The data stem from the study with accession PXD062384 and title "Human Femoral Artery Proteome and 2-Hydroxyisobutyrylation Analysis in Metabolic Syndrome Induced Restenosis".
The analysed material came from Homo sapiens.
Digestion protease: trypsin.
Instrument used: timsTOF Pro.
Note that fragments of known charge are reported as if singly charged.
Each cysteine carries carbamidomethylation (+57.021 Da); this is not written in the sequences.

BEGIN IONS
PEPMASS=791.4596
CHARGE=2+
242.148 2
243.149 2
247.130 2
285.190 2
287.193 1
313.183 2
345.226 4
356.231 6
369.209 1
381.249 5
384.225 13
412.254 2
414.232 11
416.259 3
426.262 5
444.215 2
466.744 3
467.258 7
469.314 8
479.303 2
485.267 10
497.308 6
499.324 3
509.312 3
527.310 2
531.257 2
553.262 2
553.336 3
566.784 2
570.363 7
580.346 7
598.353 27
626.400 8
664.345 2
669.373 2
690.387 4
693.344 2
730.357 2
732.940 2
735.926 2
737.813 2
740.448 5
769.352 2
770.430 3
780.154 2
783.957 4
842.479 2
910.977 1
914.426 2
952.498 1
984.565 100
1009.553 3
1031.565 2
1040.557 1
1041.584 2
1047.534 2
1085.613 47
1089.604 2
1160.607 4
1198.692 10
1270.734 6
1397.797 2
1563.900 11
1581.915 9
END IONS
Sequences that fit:
* ALGAALTPFNPLAGLR	99%
Elemental formula: C73H120N20O19
Monoisotopic mass: 1580.9039 Da
Precursor mass error: +0.5 ppm
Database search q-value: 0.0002
Protein: 1-acylglycerol-3-phosphate O-acyltransferase ABHD5 (ABHD5, Q8WTS1)
Position in protein: 200-215
Precursor neutral mass: 1580.905 Da
Fragment annotation: y9 984.565; y10 1085.613; b7 598.353; b5 384.225; y11 1198.692; parent 1581.915; y6 626.400; a6 469.314; a7 570.363; b7-H2O 580.346; a5 356.231; b6 497.308; y7 740.448; y3 345.226; y14-H2O^2+ 690.387; y4 416.259; y14 1397.797; b9 842.479; b4 313.183; b6-H2O 479.303; b3 242.148